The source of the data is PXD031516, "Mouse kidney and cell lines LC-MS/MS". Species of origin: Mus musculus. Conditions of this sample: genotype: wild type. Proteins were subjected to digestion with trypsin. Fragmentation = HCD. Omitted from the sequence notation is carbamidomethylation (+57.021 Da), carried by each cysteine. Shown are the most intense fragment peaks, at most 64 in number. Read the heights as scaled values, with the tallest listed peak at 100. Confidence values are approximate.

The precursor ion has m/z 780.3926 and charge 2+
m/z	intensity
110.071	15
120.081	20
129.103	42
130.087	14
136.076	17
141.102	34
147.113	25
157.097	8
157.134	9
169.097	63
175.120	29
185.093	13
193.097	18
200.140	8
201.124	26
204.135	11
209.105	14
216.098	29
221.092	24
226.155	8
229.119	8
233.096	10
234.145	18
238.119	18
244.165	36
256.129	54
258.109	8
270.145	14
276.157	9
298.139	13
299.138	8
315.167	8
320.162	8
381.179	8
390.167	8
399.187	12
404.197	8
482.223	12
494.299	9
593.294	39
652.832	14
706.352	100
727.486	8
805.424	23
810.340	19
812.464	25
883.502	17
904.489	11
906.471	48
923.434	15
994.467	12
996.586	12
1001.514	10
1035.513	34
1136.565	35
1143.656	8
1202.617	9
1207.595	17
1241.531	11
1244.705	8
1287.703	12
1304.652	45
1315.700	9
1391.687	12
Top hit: PASPATETVPAFSER (90%)
Modified residues: none | Monoisotopic mass: 1558.7627 Da | Error: +5.1 ppm | Cleavages seen: 9 of 14 | Order not shown by the fragments: P1-A2, P10-E14
Identified fragments: 175.120 (y1), 706.352 (y6), 805.424 (y7), 906.471 (y8), 1035.513 (y9), 1136.565 (y10), 1207.595 (y11), 1304.652 (y12), 652.832 (y12^2), 1391.687 (y13), 169.097 (b2), 256.129 (b3), 238.119 (b3-H2O), 141.102 (a2), 157.097 (int. SP-CO), 185.093 (int. SP), 201.124 (int. TV), 270.145 (int. PAT), 399.187 (int. PATE), 120.081 (imm. F)
Looks chimeric with: GYVSCALGCPYEGK [z=2] - 147.113 (y1), 204.135 (y2), 221.092 (b2), 320.162 (b3), 593.294 (y5), 923.434 (y8), 994.467 (y9), 1241.531 (y11)